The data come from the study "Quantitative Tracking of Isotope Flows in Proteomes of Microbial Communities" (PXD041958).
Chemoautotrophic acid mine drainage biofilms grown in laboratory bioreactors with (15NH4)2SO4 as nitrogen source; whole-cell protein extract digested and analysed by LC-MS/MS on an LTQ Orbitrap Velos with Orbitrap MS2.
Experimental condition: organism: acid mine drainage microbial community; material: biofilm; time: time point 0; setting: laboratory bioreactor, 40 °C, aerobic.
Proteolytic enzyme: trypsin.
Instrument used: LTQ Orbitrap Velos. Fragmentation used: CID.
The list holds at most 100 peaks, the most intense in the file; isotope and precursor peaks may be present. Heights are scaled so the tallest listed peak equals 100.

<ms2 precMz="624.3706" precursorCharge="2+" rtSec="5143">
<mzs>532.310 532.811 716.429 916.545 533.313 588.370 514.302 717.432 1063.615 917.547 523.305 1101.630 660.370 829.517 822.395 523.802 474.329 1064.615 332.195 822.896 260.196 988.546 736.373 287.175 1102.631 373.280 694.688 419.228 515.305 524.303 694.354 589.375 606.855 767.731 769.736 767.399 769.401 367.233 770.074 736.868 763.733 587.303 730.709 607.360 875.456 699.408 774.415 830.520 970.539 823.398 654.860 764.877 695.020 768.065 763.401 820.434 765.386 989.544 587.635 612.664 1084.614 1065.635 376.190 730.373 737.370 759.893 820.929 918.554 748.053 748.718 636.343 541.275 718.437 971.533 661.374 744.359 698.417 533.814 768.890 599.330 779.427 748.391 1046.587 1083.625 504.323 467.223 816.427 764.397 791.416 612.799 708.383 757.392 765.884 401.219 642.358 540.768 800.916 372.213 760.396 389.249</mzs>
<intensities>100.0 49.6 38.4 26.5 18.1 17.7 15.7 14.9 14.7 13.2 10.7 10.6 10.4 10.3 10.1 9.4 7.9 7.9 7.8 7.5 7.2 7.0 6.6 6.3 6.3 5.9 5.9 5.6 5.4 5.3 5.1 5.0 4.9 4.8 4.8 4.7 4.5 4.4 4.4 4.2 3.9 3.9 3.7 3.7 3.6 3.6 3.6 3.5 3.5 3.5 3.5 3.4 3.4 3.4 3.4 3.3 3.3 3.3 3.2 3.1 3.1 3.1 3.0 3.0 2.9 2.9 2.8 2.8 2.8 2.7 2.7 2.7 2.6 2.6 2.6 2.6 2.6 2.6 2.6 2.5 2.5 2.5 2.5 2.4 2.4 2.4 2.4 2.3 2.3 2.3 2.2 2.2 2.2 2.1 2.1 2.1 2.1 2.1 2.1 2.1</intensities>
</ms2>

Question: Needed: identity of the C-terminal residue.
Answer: K, lysine.

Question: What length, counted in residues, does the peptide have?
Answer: The peptide has 11 residues.

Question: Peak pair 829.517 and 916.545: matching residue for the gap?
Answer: The match is serine (S): gap 87.028, residue mass 87.032.

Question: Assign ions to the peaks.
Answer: b5 (532.310), y6 (716.429), y8 (916.545), b5 isotope (533.313), y5 (588.370), b5-H2O (514.302), y6 isotope (717.432), y9 (1063.615), y8 isotope (917.547), y9-H2O 2+ (523.305), b10 (1101.630), b6 (660.370), y7 (829.517), y9-H2O 2+ isotope (523.802), y4 (474.329), y9 isotope (1064.615), b3 (332.195), y2 (260.196), b9 (988.546), b10 isotope (1102.631), y3 (373.280), b4 (419.228), b5-H2O isotope (515.305), y9-H2O 2+ 2nd isotope (524.303), y5 isotope (589.375), b8 (875.456), y6-NH3 (699.408), b7 (774.415), y7 isotope (830.520), b9-H2O (970.539), b9 isotope (989.544), y8 2nd isotope (918.554), y6 2nd isotope (718.437), b6 isotope (661.374), y6-H2O (698.417), y9-NH3 (1046.587), b10-H2O (1083.625), b7-NH3 (757.392), b4-H2O (401.219), b6-H2O (642.358)

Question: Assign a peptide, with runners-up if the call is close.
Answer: ALFSLQNTILK
How sure: very high, 99%

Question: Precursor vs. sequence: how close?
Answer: Against the calculated m/z of 624.3715, the error is -1.5 ppm.

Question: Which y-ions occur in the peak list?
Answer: y2, y3, y4, y5, y6, y7, y8 and y9.

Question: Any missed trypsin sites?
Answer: Zero.

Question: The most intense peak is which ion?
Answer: Identity of m/z 532.310: b5 - the first 5 residues (ALFSL), charge 1+.